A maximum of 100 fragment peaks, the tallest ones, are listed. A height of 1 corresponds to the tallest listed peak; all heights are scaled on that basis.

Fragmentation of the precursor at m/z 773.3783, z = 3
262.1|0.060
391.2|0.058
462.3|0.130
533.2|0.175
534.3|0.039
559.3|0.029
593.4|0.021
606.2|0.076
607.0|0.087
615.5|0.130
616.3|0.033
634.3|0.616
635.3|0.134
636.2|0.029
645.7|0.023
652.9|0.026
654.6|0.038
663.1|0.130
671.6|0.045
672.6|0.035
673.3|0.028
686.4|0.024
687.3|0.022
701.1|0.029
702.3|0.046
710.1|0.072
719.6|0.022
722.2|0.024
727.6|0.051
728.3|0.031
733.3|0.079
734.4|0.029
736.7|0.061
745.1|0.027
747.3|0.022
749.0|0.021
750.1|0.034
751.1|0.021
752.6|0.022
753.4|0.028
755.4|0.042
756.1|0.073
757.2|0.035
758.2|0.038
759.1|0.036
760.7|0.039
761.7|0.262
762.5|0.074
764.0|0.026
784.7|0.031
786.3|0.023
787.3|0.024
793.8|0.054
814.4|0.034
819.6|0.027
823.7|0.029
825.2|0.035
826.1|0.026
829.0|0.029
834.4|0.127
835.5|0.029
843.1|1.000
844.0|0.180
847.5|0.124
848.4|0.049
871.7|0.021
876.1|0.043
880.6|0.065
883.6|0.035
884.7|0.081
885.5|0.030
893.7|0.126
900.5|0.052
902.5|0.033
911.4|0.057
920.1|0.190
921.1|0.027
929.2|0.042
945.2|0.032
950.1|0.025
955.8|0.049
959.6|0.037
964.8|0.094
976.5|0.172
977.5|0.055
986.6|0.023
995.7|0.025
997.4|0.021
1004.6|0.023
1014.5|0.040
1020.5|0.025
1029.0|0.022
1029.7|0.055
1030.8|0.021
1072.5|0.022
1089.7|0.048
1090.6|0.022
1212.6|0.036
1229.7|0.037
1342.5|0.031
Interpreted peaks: y2 (262.1), y3 (391.2), y4 (462.3), y5 (533.2), y6 (634.3), y7 (733.3), y8 (847.5), y9 (976.5), y12(2+) (652.9), b5 (559.3), b6 (673.3), b7 (787.3), b8 (900.5), b9 (1014.5), b11 (1229.7), b11(2+) (615.5), b15(2+) (843.1), b16(2+) (893.7), b18(2+) (964.8), b12-18(2+) (663.1), b16-18(2+) (884.7), b17-18(2+) (920.1), y5 13C (534.3), y6 13C (635.3), y7 13C (734.4), y8 13C (848.4), y9 13C (977.5)
Sequence: LESTQNNLNNTIENVTAAESR
Posterior probability: 50%
Other contenders: LESTQNNLNNTLENVTAAESR (50%)
The I/L forms fit the peaks equally well.

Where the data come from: The biological source of the sample is Clostridioides difficile 050-P50-2011. The proteins underwent trypsin digestion. The spectra come from LTQ Orbitrap Elite, and fragmentation was by CID. Fragment m/z values are accurate only to about 0.5.